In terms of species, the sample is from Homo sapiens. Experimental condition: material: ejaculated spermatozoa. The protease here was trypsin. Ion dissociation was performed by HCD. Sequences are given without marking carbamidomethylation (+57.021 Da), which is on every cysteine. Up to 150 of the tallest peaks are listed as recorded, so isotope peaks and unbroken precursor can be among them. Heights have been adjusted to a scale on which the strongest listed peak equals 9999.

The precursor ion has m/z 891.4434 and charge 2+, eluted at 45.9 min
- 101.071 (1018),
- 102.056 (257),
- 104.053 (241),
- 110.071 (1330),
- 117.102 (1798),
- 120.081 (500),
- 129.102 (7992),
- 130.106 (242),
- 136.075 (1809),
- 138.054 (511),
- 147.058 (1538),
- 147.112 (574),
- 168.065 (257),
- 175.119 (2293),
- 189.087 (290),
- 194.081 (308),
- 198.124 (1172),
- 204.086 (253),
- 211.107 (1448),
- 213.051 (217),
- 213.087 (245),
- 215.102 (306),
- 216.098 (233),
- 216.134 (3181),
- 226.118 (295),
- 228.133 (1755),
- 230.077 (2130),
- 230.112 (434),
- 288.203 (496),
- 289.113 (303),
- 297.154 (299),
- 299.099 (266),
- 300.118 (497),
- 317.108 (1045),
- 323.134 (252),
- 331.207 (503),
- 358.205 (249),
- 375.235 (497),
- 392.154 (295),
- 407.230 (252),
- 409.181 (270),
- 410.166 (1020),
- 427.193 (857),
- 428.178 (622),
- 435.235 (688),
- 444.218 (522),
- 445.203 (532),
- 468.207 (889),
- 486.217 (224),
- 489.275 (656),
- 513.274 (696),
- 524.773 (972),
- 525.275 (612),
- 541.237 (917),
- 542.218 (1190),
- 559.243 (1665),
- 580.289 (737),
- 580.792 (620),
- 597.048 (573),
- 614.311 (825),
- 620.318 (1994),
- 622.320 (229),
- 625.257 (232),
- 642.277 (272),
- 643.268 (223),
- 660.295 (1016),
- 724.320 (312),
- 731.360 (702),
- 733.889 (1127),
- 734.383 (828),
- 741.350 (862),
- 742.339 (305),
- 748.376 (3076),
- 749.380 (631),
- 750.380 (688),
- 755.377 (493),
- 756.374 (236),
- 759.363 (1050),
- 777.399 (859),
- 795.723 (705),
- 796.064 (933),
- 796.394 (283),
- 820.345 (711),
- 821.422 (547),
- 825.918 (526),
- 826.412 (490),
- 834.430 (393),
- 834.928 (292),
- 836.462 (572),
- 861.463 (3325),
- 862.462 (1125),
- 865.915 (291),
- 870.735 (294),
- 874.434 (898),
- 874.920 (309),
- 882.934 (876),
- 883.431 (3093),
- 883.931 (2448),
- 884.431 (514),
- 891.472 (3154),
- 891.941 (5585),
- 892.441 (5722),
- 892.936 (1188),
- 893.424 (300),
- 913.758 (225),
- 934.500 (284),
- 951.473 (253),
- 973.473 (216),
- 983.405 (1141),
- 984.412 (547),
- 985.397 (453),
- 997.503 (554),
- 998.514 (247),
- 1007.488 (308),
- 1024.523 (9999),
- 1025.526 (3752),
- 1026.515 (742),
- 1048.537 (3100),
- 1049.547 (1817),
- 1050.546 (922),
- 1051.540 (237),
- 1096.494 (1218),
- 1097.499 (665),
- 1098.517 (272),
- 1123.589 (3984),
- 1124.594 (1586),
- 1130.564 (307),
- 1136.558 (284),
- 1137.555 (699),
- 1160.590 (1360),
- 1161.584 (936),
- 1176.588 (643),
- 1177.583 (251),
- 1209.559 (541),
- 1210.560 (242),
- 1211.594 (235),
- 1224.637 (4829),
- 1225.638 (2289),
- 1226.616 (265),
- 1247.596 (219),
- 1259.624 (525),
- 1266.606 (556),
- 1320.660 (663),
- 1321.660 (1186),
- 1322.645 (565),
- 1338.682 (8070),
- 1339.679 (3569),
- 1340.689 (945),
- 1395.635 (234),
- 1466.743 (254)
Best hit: EN[+0.9840]AKNSLYLQMNSLR
Certainty: 0.98
Modifications: deamidation on N2 | Formula: C75H124N22O26S | Species: Homo sapiens
Fragment assignments:
mz,ion
175.119,y1
288.203,y2
375.235,y3
489.275,y4
620.318,y5
748.376,y6
861.463,y7
1024.523,y8
1224.637,y10
1338.682,y11
733.889,y12++
358.205,y3-NH3
1007.488,y8-NH3
1320.660,y11-H2O
1321.660,y11-NH3
102.056,a1
882.934,p-NH3++
101.071,imm Q
104.053,imm M
136.075,imm Y
749.380,y6 iso1
862.462,y7 iso1
1025.526,y8 iso1
1225.638,y10 iso1
1339.679,y11 iso1
1340.689,y11 iso2